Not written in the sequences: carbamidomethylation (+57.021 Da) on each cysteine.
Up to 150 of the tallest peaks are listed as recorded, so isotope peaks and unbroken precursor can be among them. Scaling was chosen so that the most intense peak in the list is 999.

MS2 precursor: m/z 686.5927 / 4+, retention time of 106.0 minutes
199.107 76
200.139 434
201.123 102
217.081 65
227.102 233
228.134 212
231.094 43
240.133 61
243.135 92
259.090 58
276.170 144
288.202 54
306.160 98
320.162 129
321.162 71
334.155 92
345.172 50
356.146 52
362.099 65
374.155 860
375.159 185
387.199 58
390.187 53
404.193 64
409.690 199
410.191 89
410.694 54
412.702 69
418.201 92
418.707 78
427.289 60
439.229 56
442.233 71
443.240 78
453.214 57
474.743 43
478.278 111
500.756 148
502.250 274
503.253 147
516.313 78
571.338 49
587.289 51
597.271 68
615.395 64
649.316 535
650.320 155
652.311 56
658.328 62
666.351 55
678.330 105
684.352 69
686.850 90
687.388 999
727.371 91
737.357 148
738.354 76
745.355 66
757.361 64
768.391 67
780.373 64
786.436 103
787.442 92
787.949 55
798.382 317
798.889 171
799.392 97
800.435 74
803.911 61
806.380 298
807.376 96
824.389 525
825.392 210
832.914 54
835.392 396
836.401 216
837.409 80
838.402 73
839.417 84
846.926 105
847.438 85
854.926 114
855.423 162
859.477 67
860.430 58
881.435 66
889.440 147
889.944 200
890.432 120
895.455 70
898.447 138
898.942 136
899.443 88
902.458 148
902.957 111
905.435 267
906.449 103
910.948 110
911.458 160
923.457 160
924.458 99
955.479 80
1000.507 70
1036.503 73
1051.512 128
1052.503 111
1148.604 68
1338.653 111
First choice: NIIHGSDSVQSAEKEISLWFKPEE
Assignment confidence: 99%
Elemental formula: C122H187N31O41
Precursor mass error: -3.1 ppm
Share of listed intensity explained: 64%
Backbone bonds with an ion: 13 of 23
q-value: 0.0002
Taxon: Cricetulus griseus
Precursor neutral mass: 2742.342 Da
Peaks accounted for:
internal PE-CO	199.107
a2+	200.139
internal IS	201.123
internal PE	227.102
b2+	228.134
internal EI	243.135
y2-H2O+	259.090
internal FK	276.170
internal WF-CO	306.160
internal WF	334.155
y3-H2O+	356.146
y3+	374.155
y3+ iso1	375.159
internal SLW	387.199
y6-NH3++	409.690
y6-NH3++ iso1	410.191
y6-NH3++ iso2	410.694
b8++	412.702
y6++	418.201
y6++ iso1	418.707
y7++	474.743
b4+	478.278
y4+	502.250
y4+ iso1	503.253
y5+	649.316
y5+ iso1	650.320
b7+	737.357
b15++	798.382
b15++ iso1	798.889
b15++ iso2	799.392
b8-H2O+	806.380
b8+	824.389
b8+ iso1	825.392
y6+	835.392
y6+ iso1	836.401
y6+ iso2	837.409
y14-NH3++	838.402
y22+++	839.417
y14++	846.926
b16++	854.926
b16++ iso1	855.423
b17-H2O++	889.440
b17-NH3++	889.944
a9+	895.455
b17++	898.447
b17++ iso1	898.942
b17++ iso2	899.443
b9-H2O+	905.435
y15++	910.948
b9+	923.457
b9+ iso1	924.458
b10+	1051.512
y9+	1148.604

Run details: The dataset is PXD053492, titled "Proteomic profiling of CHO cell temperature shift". Derived from Cricetulus griseus. Recorded for this sample: strain: CHO-K1 (monoclonal antibody producing); material: cells; medium: SFM-II; treatment: temperature shift to 31 °C. Proteins were digested with trypsin. Mass spectrometer Orbitrap Eclipse, fragmentation HCD.